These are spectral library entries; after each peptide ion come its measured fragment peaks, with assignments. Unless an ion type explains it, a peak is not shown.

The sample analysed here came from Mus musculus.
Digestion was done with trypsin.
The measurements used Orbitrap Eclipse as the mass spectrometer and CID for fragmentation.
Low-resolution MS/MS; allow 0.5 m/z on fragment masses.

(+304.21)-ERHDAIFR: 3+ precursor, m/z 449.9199
175.09 15 y1+
295.93 27 b2++
322.25 11 y2+
379.89 22 y6++
421.77 100 b4++
434.19 12 b1+
444.26 12 precursor-H2O+++
506.23 45 y4+
514.07 25 b6++
587.44 25 b7++
621.34 12 y5+
758.26 10 y6+
Conf.: 99%